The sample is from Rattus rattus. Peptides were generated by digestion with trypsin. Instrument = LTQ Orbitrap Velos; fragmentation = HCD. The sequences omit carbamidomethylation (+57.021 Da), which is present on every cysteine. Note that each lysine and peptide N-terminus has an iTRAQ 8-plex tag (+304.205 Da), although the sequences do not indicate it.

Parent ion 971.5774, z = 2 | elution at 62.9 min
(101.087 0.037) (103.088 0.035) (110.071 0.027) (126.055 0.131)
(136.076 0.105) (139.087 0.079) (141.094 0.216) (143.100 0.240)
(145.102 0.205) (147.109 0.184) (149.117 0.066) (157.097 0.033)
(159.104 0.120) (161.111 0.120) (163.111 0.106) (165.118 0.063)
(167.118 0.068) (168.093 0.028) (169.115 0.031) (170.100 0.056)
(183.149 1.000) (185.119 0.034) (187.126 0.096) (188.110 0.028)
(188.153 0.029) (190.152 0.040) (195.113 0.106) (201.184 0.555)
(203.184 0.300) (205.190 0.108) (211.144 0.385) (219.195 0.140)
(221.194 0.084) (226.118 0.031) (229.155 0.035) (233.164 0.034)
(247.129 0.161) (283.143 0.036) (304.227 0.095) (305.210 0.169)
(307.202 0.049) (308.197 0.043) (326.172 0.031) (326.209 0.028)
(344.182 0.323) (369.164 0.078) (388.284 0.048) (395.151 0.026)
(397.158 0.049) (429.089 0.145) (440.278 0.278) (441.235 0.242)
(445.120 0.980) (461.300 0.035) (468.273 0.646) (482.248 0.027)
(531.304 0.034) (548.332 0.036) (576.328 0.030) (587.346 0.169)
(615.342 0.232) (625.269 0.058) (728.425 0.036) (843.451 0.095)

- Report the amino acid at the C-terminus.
  Aspartate, D.

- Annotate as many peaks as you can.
  y2 at 247.13 | y3 at 344.18 | y4 at 441.24 | b1 at 468.27 | b2 at 615.34 | b3 at 728.43 | b4 at 843.45 | y3-H2O at 326.17 | a1 at 440.28 | a2 at 587.35 | internal LPP at 308.20 | immonium Y at 136.08 | tag ion at 305.21

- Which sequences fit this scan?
  YFIDKLLPPID (prob. 99%)

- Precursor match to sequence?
  Referenced to the computed m/z of 971.5791, the error is -1.8 ppm.